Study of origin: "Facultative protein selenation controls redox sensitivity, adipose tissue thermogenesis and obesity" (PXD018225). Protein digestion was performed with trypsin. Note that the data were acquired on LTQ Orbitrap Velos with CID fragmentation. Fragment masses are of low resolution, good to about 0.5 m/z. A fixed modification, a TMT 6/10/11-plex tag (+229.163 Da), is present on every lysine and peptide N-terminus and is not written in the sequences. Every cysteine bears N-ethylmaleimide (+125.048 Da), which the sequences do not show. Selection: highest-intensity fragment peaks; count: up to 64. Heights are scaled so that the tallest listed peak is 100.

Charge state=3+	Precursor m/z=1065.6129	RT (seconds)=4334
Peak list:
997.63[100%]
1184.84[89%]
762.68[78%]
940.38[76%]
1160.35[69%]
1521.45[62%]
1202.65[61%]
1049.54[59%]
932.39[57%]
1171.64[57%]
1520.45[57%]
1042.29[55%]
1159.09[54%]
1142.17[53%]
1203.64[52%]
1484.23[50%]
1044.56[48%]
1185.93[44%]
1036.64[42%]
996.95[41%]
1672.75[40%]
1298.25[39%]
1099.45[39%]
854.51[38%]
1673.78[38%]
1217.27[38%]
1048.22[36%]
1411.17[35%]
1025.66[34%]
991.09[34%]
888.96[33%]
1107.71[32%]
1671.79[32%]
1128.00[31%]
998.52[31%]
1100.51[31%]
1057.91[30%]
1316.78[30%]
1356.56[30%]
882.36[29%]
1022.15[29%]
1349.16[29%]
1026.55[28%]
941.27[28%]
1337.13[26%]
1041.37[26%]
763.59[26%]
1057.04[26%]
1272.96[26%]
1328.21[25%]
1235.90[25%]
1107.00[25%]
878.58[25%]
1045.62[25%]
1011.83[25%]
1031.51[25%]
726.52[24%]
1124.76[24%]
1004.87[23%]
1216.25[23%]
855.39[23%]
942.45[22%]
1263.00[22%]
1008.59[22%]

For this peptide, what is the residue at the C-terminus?
Lysine (K)

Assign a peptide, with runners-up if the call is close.
GLVNLQSGAPKPEENPNLNIQFK (prob. 99%)

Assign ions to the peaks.
y5+: 878.58
y8+: 1202.65
y9+: 1316.78
y12+: 1671.79
y15++: 1099.45
y16++: 1128.00
y17++: 1171.64
y20++: 1349.16
b5+: 726.52
b6+: 854.51
b11++: 762.68
b14++: 940.38
b15++: 996.95
b18++: 1159.09
b19++: 1216.25
b20++: 1272.96
b21++: 1337.13
b21-NH3++ or b21-H2O++: 1328.21
b6+ M+1: 855.39
y8+ M+1: 1203.64
y12+ M+1: 1672.75

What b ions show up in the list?
b5, b6, b11, b14, b15, b18, b19, b20 and b21.

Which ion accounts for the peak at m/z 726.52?
What appears at m/z 726.52 is b5+, namely the first 5 residues (GLVNL), charge 1+.

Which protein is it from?
AP-3 complex subunit mu-1 (Ap3m1, Q9JKC8), residues 356 to 378.

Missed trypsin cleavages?
No missed sites.